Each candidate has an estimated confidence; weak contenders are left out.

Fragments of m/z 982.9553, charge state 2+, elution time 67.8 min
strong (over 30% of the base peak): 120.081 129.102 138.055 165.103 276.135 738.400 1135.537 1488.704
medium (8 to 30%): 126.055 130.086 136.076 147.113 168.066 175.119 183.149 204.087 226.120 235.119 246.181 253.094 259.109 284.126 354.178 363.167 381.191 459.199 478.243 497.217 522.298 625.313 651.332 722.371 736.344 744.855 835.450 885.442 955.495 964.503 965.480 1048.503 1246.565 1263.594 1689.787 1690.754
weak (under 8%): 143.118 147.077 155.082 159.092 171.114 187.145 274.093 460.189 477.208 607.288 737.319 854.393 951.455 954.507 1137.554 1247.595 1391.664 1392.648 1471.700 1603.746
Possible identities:
1. FQSNPQQSYYAEFEVK (confident, 99%)
PTMs: none; Precursor error: +0.4 ppm; Explained intensity: 62%; Cleavages seen: 13 of 15; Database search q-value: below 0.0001; Protein match: Complement component c3-1 (C3, F8R8R0); Protein's organism: Dicentrarchus labrax; Neutral mass: 1963.896 Da; Residues whose order the peaks leave open: F1-Q2, F13-E14
Peak annotations: 120.081 -> imm. F | 129.102 -> y1-H2O+ | 130.086 -> y1-NH3+ | 136.076 -> imm. Y | 147.113 -> y1+ | 226.120 -> int(PQ) | 246.181 -> y2+ | 259.109 -> b2-NH3+ | 276.135 -> b2+ | 354.178 -> int(PQQ) | 363.167 -> b3+ | 459.199 -> b4-H2O+ | 460.189 -> b4-NH3+ | 477.208 -> b4+ | 522.298 -> y4+ | 651.332 -> y5+ | 722.371 -> y6+ | 736.344 -> y12-NH3++ | 744.855 -> y12++ | 885.442 -> y7+ | 1048.503 -> y8+ | 1135.537 -> y9+ | 1246.565 -> y10-NH3+ | 1263.594 -> y10+ | 1391.664 -> y11+ | 1471.700 -> y12-NH3+ | 1488.704 -> y12+ | 1689.787 -> y14+

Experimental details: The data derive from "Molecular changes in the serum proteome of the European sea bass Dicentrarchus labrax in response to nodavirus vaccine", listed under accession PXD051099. The sample was sourced from Dicentrarchus labrax. Recorded for this sample: material: blood serum. Proteolysis was carried out with trypsin. Note that the instrument was Orbitrap Exploris 480.